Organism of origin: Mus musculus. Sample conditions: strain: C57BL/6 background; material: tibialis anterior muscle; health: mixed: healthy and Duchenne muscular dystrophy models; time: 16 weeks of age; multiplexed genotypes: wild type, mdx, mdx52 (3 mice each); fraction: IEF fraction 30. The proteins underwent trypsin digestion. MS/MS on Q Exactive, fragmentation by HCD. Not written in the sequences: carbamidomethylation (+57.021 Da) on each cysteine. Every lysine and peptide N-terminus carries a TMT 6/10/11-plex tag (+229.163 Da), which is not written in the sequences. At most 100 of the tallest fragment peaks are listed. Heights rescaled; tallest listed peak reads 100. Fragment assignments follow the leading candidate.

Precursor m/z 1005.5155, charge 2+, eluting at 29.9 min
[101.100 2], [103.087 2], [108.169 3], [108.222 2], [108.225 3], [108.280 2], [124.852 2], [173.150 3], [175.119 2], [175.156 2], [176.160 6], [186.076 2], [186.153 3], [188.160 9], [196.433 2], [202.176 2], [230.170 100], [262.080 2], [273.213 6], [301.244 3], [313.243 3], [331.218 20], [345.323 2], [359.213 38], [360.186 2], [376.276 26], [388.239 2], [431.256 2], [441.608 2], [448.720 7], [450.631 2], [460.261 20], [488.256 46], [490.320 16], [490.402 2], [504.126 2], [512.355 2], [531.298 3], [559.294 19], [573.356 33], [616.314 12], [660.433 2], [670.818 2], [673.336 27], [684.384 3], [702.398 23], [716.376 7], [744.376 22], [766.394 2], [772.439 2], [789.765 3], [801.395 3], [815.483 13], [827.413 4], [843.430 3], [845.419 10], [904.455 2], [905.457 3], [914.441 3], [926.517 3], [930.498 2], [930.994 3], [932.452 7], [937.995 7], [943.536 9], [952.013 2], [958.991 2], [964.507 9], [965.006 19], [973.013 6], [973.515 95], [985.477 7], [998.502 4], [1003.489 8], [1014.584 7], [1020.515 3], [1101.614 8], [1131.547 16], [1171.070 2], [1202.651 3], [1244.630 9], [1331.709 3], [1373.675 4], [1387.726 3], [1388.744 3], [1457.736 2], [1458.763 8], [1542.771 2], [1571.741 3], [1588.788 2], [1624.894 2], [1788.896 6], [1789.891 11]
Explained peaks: y1 376.276 | y2 490.320 | y4 766.394 | b1 359.213 | b2 488.256 | b3 559.294 | b4 616.314 | b5 673.336 | b6 744.376 | b7 845.419 | b8 932.452 | b9 1003.489 | b10 1131.547 | b11 1244.630 | b12 1373.675 | y3-CH4SO 573.356 | y4-CH4SO 702.398 | y5-CH4SO 815.483 | y6-CH4SO 943.536 | y7-CH4SO 1014.584 | y8-CH4SO 1101.614 | y9-CH4SO 1202.651 | b7-H2O 827.413 | b8-H2O 914.441 | b9-H2O 985.477 | a1 331.218 | a2 460.261 | a3 531.298 | a6 716.376 | a8 904.455 | precursor-CH4SO^2+ 973.515 | cleaved tag 230.170
Candidate peptides:
1. EEAGGATSAQIEM[Oxidation]NK (confidence 0.99)
PTMs: oxidation on M13
Formula: C77[13C]8H142N20[15N]2O31S
Share of listed intensity explained: 74%
Termini: one end was not made by the enzyme